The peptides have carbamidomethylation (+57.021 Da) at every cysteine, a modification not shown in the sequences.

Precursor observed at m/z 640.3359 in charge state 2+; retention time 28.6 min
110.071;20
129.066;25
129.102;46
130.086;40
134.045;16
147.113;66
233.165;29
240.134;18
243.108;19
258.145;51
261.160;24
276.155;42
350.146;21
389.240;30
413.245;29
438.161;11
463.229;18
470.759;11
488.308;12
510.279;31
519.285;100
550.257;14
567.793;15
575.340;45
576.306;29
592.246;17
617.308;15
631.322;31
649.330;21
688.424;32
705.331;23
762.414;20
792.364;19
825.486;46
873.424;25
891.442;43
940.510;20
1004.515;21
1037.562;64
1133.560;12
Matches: {"GANPDHLSVLEK": 0.99}
PTMs: none
Formula: C55H90N16O19
Monoisotopic mass: 1278.6568 Da
Bond coverage: 10 of 11
Measured neutral mass: 1278.657 Da
Matched peaks: 147.113 = y1 | 276.155 = y2 | 389.240 = y3 | 488.308 = y4 | 575.340 = y5 | 688.424 = y6 | 825.486 = y7 | 413.245 = y7++ | 940.510 = y8 | 470.759 = y8++ | 1037.562 = y9 | 519.285 = y9++ | 576.306 = y10++ | 129.066 = b2 | 243.108 = b3 | 592.246 = b6 | 705.331 = b7 | 792.364 = b8 | 1004.515 = b10 | 1133.560 = b11 | 129.102 = y1-H2O | 130.086 = y1-NH3 | 258.145 = y2-H2O | 510.279 = y9-H2O++ | 567.793 = y10-NH3++ | 438.161 = b5-NH3 | 873.424 = b9-H2O | 350.146 = PDH internal | 463.229 = PDHL internal | 649.330 = PDHLSV internal | 110.071 = imm H

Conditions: Recorded for this sample: run type: standard. Method used for fragmentation: HCD. Source: synthetic peptides.